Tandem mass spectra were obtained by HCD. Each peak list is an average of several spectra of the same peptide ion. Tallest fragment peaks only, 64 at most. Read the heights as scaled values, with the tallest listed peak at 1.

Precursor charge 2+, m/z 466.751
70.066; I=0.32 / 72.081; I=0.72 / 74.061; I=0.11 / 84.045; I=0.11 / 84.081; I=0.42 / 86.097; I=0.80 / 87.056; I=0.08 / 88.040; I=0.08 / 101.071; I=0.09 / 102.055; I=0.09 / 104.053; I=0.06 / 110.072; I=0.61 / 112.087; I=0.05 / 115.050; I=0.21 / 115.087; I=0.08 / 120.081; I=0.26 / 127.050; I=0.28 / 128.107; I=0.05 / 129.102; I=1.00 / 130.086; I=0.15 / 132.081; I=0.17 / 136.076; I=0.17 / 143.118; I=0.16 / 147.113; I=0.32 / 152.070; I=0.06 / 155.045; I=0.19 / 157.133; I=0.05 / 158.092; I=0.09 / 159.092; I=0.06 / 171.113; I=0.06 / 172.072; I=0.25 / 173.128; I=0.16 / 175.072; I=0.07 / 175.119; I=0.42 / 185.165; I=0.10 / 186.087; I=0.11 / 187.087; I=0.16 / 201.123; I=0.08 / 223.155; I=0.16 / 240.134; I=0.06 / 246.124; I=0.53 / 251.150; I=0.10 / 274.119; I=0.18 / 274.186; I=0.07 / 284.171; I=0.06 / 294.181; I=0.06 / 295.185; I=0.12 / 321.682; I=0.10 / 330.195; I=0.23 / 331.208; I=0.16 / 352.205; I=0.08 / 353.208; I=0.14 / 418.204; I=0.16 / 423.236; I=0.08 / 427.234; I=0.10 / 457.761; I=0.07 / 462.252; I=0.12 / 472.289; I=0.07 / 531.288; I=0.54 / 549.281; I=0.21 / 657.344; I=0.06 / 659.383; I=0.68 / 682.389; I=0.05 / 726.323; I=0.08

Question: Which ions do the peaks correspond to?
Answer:
  84.045 E-H2O immonium
  84.081 K-NH3 immonium
  86.097 L/I immonium
  87.056 N immonium
  102.055 E immonium
  112.087 R-NH3 immonium
  158.092 y1-NH3+
  159.092 W immonium
  175.119 y1+
  246.124 a2+
  274.119 b2+
  321.682 y5-NH3++
  330.195 y5++
  418.204 y3+
  423.236 y6++
  531.288 y4+
  659.383 y5+

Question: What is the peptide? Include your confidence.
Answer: SWKLNER
Chance of being right: 99%

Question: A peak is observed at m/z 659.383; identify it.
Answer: What appears at m/z 659.383 is y5+, namely the last 5 residues (KLNER), charge 1+.

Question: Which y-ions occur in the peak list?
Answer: y1, y3, y4, y5 and y6.

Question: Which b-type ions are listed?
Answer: b2.

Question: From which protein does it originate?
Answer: 2,3-bisphosphoglycerate-dependent phosphoglycerate mutase (gpmA, P62707), residues 84 to 90.